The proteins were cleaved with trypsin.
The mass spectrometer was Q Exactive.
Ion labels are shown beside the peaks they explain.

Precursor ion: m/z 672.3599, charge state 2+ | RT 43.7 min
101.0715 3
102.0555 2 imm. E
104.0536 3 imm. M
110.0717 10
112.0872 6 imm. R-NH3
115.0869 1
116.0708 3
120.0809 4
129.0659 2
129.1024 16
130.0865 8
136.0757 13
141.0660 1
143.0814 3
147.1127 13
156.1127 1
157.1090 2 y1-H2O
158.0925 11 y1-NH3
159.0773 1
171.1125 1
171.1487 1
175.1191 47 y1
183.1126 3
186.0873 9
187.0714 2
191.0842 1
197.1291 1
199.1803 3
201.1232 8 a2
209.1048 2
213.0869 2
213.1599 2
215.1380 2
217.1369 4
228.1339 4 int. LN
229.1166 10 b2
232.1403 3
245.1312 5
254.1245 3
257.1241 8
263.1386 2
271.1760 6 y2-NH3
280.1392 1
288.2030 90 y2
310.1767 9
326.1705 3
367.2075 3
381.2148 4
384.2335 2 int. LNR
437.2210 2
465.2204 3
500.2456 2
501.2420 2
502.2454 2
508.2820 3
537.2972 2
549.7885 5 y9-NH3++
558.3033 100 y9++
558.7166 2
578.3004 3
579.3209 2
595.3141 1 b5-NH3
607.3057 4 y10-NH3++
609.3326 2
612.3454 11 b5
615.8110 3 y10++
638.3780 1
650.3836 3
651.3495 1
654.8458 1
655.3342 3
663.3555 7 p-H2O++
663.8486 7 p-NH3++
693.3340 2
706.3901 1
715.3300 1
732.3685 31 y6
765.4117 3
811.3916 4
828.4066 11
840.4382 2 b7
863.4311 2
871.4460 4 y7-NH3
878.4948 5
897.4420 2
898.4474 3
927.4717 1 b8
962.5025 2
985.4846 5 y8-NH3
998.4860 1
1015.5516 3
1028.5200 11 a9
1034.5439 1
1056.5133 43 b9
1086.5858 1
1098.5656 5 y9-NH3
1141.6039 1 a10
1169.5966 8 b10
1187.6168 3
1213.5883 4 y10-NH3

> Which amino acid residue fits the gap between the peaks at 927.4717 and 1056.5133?
The distance between the peaks is 129.0416, which fits the residue mass of glutamate (E), 129.0426.

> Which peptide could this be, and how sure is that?
IDLNRPMSEIR 99%